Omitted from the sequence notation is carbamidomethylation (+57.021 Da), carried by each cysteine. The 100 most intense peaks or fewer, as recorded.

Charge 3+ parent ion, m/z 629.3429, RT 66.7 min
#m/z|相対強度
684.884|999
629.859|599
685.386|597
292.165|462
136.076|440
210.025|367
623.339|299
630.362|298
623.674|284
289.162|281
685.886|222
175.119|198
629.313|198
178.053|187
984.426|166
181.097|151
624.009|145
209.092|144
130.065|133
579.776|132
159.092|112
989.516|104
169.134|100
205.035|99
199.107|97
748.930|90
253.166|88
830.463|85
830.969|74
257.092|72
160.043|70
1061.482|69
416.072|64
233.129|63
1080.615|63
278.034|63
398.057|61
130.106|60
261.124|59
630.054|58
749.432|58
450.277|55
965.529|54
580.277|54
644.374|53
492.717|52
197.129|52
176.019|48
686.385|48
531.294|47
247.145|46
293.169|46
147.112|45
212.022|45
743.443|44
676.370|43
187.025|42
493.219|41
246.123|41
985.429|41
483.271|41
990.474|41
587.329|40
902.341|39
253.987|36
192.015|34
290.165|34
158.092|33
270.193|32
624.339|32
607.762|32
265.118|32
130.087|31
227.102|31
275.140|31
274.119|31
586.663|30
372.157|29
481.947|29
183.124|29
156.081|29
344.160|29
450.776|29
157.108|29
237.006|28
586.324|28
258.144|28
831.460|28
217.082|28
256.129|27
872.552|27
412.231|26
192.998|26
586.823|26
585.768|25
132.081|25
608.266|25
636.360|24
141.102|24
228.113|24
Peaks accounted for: 175.119 y1 +R, 289.162 y2 +N, 531.294 y4 +IE, 644.374 y5 +I, 743.443 y6 +V, 450.277 y7++ +R, 636.360 y11++, 684.884 y12++ +P, 748.930 y13++ +K, 830.463 y14++ +Y, 227.102 b2 +EP, 157.108 y1-H2O, 158.092 y1-NH3, 676.370 y12-NH3++, 209.092 b2-H2O, 372.157 b3-H2O, 199.107 a2, 623.339 precursor-H2O+++, 169.134 internal-PV-CO, 197.129 internal-PV, 233.129 internal-PY-CO, 258.144 internal-VTG, 261.124 internal-PY, 292.165 internal-YK, 686.385 internal-PYKPVT, 136.076 imm. Y, 290.165 y2 iso1, 293.169 internal-YK iso1, 450.776 y7++ iso1, 623.674 precursor-H2O+++ iso1, 624.009 precursor-H2O+++ iso2, 624.339 precursor-H2O+++ iso3, 685.386 y12++ iso1, 685.886 y12++ iso2, 749.432 y13++ iso1, 830.969 y14++ iso1
Sequences that fit: {"EPYKPVTGDRVIIENR": 0.99}
Molecular formula: C83H136N24O26; Precursor error: +0.6 ppm; Bonds covered: 10 of 15; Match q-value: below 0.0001; Source protein: Uncharacterized protein (LtaPh_3634700, A0A640KUV3); Organism: Leishmania tarentolae; Order taken from the database: E1-P2, V6-D9, I13-E14

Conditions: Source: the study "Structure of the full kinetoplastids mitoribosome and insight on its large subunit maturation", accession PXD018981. The study covers Leishmania tarentolae and Trypanosoma cruzi cruzi. Proteins precipitated in cold ammonium acetate/methanol, digested with trypsin, analysed by nanoLC-MS/MS on a Q Exactive Plus with EASY-nanoLC 1000, label-free. Enzyme: trypsin. The experiment used HCD for fragmentation.